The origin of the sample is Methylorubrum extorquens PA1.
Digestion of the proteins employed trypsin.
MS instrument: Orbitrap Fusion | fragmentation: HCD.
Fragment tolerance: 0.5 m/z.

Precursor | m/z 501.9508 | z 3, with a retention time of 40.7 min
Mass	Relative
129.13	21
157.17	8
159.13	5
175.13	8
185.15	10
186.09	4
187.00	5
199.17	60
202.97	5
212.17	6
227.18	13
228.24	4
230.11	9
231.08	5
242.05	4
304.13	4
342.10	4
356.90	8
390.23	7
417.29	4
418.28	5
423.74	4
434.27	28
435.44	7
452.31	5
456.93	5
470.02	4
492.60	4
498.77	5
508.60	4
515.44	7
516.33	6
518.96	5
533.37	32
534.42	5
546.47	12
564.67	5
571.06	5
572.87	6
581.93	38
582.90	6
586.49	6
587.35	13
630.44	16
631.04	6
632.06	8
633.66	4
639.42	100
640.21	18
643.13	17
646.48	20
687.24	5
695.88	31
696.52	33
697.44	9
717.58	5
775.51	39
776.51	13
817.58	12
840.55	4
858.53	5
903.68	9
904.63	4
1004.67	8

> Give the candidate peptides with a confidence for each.
ILDASTKEIVSTAR (confident, 99%)

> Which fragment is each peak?
175.13 (y1+ +R) | 434.27 (y4+ +STA) | 533.37 (y5+ +V) | 646.48 (y6+ +I) | 775.51 (y7+ +E) | 903.68 (y8+ +K) | 452.31 (y8++) | 1004.67 (y9+ +T) | 546.47 (y10++ +S) | 581.93 (y11++ +A) | 639.42 (y12++ +D) | 695.88 (y13++ +L) | 227.18 (b2+ +IL) | 858.53 (b8+) | 157.17 (y1-H2O+) | 417.29 (y4-NH3+) | 515.44 (y5-H2O+) | 840.55 (b8-H2O+) | 199.17 (a2+) | 435.44 (y4+ isotope) | 534.42 (y5+ isotope) | 776.51 (y7+ isotope) | 904.63 (y8+ isotope)

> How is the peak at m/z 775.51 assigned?
For m/z 775.51, the assignment is y7+: the last 7 residues (EIVSTAR), charge 1+.

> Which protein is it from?
Small ribosomal subunit protein uS10 (rpsJ, A9W4Q0), residues 17 to 30.